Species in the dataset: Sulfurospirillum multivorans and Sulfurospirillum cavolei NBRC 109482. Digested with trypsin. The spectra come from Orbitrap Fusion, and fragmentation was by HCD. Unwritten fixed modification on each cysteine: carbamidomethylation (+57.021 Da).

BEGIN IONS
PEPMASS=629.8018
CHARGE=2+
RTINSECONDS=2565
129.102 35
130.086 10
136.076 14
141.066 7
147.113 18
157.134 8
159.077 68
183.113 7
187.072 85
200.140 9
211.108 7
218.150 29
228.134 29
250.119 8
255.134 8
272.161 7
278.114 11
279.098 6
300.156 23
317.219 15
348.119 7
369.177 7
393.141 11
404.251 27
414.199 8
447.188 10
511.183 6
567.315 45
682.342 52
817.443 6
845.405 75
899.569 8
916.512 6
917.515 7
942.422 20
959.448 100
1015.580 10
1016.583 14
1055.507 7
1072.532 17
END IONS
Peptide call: DALNYDYSVAK (99%)
Modifications: none
Molecular formula: C56H83N13O20
Monoisotopic mass: 1257.5877 Da
Error: +1.0 ppm
Cleavages seen: 9 of 10
Protein's organism: Sulfurospirillum multivorans
Measured neutral mass: 1257.589 Da
Annotation:
ion	m/z
y1-18	129.102
y1-17	130.086
Y immonium	136.076
y1	147.113
a2	159.077
b2	187.072
y2-18	200.140
y2	218.150
internal LN	228.134
internal NY-28	250.119
a3	272.161
internal NY	278.114
internal YD	279.098
b3	300.156
y3	317.219
internal NYD	393.141
y4	404.251
b4	414.199
y5	567.315
y6	682.342
y7	845.405
y8-17	942.422
y8	959.448
y9-17	1055.507
y9	1072.532